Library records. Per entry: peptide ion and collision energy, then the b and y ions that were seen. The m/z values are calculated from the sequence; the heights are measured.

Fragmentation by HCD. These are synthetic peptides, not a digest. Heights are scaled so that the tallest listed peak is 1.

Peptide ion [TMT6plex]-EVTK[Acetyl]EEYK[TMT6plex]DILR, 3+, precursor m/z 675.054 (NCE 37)
175.119=0.960 "y1"
288.203=0.100 "y2"
359.213=0.530 "b1"
365.221=0.010 "b4++"
401.287=1.000 "y3"
429.742=0.040 "b5++"
437.290=0.020 "y5++"
458.281=0.260 "b2"
494.263=0.020 "b6++"
516.314=0.120 "y4"
518.821=0.200 "y6++"
559.329=0.190 "b3"
583.343=0.130 "y7++"
647.864=0.040 "y8++"
729.434=0.170 "b4"
732.917=0.040 "y9++"
754.424=0.080 "b8++"
783.440=0.130 "y10++"
811.938=0.630 "b9++"
832.975=0.120 "y11++"
858.477=0.160 "b5"
868.480=0.100 "b10++"
873.572=0.020 "y5"
925.022=0.180 "b11++"
987.520=0.110 "b6"
1036.635=0.030 "y6"
1150.583=0.030 "b7"
1294.720=0.030 "y8"

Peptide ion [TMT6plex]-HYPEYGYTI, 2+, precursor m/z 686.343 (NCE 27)
132.102=0.040 "y1"
233.150=0.560 "y2"
367.229=0.130 "b1"
378.698=0.110 "b4++"
396.213=0.040 "y3"
460.229=0.190 "b5++"
488.740=1.000 "b6++"
530.292=0.370 "b2"
570.272=0.410 "b7++"
616.298=0.040 "y5"
620.795=0.380 "b8++"
627.345=0.010 "b3"
756.388=0.220 "b4"
842.393=0.060 "y7"
919.451=0.170 "b5"
976.473=0.370 "b6"
1005.456=0.010 "y8"
1139.536=0.310 "b7"
1240.584=0.020 "b8"

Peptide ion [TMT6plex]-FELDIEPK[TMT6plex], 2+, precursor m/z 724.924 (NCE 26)
376.276=0.040 "y1"
377.239=0.160 "b1"
473.328=1.000 "y2"
506.281=0.260 "b2"
602.371=0.160 "y3"
619.365=0.150 "b3"
715.455=0.580 "y4"
734.392=0.690 "b4"
830.482=0.190 "y5"
847.476=0.190 "b5"
943.566=0.160 "y6"
976.519=0.680 "b6"
1072.609=0.120 "y7"

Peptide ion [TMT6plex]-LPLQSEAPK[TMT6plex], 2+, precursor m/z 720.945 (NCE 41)
343.254=0.570 "b1"
376.276=0.200 "y1"
440.307=0.080 "b2"
473.328=1.000 "y2"
544.366=0.250 "y3"
553.391=0.080 "b3"
673.408=0.070 "y4"
681.450=0.080 "b4"
760.440=0.170 "y5"
768.482=0.040 "b5"
888.499=0.060 "y6"
897.524=0.090 "b6"
968.561=0.050 "b7"
1001.583=0.030 "y7"
1098.636=0.150 "y8"

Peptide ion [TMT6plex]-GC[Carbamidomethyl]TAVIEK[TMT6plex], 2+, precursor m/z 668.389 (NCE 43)
287.192=0.290 "b1"
376.276=0.840 "y1"
447.222=0.250 "b2"
505.318=0.360 "y2"
548.270=0.380 "b3"
618.402=0.450 "y3"
619.307=1.000 "b4"
717.471=0.150 "y4"
718.376=0.810 "b5"
788.508=0.170 "y5"
831.460=0.250 "b6"
960.502=0.130 "b7"

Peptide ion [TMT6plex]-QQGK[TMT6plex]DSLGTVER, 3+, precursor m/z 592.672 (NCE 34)
175.119=1.000 "y1"
358.229=0.200 "b1"
508.300=1.000 "b5++"
636.869=0.200 "b8++"
687.393=0.400 "b9++"
709.894=0.200 "y11++"
761.415=0.400 "y7"
801.449=0.600 "b11++"

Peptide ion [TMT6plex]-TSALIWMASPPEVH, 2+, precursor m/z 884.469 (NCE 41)
156.077=0.800 "y1"
255.145=0.210 "y2"
331.218=0.100 "b1"
384.188=0.020 "y3"
418.250=0.170 "b2"
481.241=0.140 "y4"
489.287=0.590 "b3"
578.293=0.220 "y5"
602.371=1.000 "b4"
665.325=0.010 "y6"
715.455=0.850 "b5"
901.534=0.270 "b6"
1032.575=0.100 "b7"
1103.612=0.040 "b8"
1190.644=0.010 "b9"

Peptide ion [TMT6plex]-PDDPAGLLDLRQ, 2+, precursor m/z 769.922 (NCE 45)
147.076=0.150 "y1"
303.178=0.090 "y2"
327.223=0.010 "b1"
416.262=1.000 "y3"
442.250=0.510 "b2"
443.261=0.110 "y8++"
531.289=0.030 "y4"
549.301=0.020 "y10++"
557.277=0.870 "b3"
644.373=0.010 "y5"
654.330=0.040 "b4"
725.367=0.050 "b5"
782.388=0.200 "b6"
814.478=0.020 "y7"
895.472=0.060 "b7"
982.568=0.230 "y9"
1097.595=0.010 "y10"
1123.583=0.030 "b9"

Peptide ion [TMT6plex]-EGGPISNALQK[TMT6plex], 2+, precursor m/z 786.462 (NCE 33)
359.213=0.800 "b1"
376.276=1.000 "y1"
416.234=0.300 "b2"
445.269=0.090 "y6++"
473.256=0.650 "b3"
504.334=0.760 "y2"
550.337=0.050 "y8++"
570.308=0.110 "b4"
617.418=0.440 "y3"
683.393=0.510 "b5"
688.456=0.380 "y4"
770.425=0.330 "b6"
802.498=0.350 "y5"
884.468=0.360 "b7"
889.530=0.730 "y6"
955.505=0.470 "b8"
1068.589=0.400 "b9"
1099.667=0.320 "y8"
1156.689=0.180 "y9"
1196.647=0.360 "b10"
1213.710=0.530 "y10"

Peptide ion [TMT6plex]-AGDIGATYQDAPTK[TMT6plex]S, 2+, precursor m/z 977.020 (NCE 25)
301.207=0.060 "b1"
358.229=0.020 "b2"
463.308=0.040 "y2"
473.256=0.610 "b3"
586.340=0.190 "b4"
643.361=0.070 "b5"
661.408=0.350 "y4"
714.398=0.120 "b6"
732.445=1.000 "y5"
815.446=0.100 "b7"
847.472=0.120 "y6"
924.499=0.470 "b14++"
1106.568=0.090 "b9"
1138.594=0.050 "y8"
1221.595=0.590 "b10"
1239.642=0.030 "y9"
1292.632=0.120 "b11"
1310.679=0.030 "y10"
1367.700=0.070 "y11"
1480.785=0.130 "y12"

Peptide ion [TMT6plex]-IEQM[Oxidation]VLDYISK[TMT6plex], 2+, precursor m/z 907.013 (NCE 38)
343.254=0.866 "b1"
376.276=0.642 "y1"
463.308=1.000 "y2"
472.297=0.851 "b2"
576.392=0.269 "y3"
600.355=0.492 "b3"
739.455=0.687 "y4"
747.391=0.104 "b4"
846.459=0.060 "b5"
854.482=0.299 "y5"
959.543=0.030 "b6"
967.566=0.209 "y6"
1066.635=0.104 "y7"
1074.570=0.090 "b7"
1237.634=0.030 "b8"

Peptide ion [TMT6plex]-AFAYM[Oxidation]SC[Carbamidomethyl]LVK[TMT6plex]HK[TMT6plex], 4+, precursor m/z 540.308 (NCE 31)
257.171=0.030 "y2++"
290.869=0.020 "y3+++"
301.207=0.010 "b1"
323.892=0.020 "y4+++"
361.587=0.020 "y5+++"
376.276=0.200 "y1"
414.930=0.020 "y6+++"
435.800=0.160 "y3++"
443.941=0.040 "y7+++"
448.276=0.030 "b2"
485.334=0.210 "y4++"
492.953=0.060 "y8+++"
513.335=0.100 "y2"
519.313=1.000 "b3"
541.876=0.190 "y5++"
547.307=0.040 "y9+++"
594.986=0.030 "b11+++"
621.891=0.150 "y6++"
665.407=0.360 "y7++"
682.376=0.260 "b4"
738.925=0.060 "y8++"
823.446=0.020 "b10++"
829.412=0.030 "b5"
916.444=0.030 "b6"
1076.474=0.020 "b7"

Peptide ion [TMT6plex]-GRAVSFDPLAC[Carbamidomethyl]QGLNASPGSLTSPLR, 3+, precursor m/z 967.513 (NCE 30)
175.119=0.050 "y1"
385.256=0.040 "y3"
464.267=0.060 "y9++"
472.288=0.040 "y4"
481.766=1.000 "b7++"
507.783=0.030 "y10++"
530.293=0.050 "b8++"
573.336=0.060 "y5"
586.835=0.090 "b9++"
622.353=0.160 "b10++"
686.420=0.040 "y6"
702.369=0.090 "b11++"
766.398=0.170 "b12++"
794.909=0.210 "b13++"
830.473=0.040 "y8"
851.451=0.240 "b14++"
908.472=0.230 "b15++"
921.481=0.030 "y18++"
927.526=0.490 "y9"
943.991=0.230 "b16++"
962.526=0.380 "b7"
970.007=0.020 "y19++"
987.507=0.320 "b17++"
1014.558=0.270 "y10"
1085.595=0.160 "y11"
1108.060=0.030 "b20++"
1172.662=0.050 "b9"
1199.638=0.250 "y12"
1243.700=0.080 "b10"
1312.722=0.090 "y13"
1369.743=0.150 "y14"
1403.730=0.030 "b11"
1497.802=0.050 "y15"
1657.833=0.050 "y16"
1939.007=0.060 "y19"

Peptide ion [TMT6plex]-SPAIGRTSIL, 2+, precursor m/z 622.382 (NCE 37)
132.102=0.050 "y1"
245.186=0.080 "y2"
317.202=1.000 "b1"
406.253=0.230 "b6++"
414.255=0.010 "b2"
415.758=0.020 "y8++"
456.777=0.050 "b7++"
464.285=0.040 "y9++"
485.292=0.300 "b3"
500.293=0.170 "b8++"
556.835=0.150 "b9++"
589.367=0.020 "y5"
598.376=0.340 "b4"
646.388=0.090 "y6"
655.398=0.110 "b5"
759.472=0.050 "y7"
830.509=0.050 "y8"
927.562=0.560 "y9"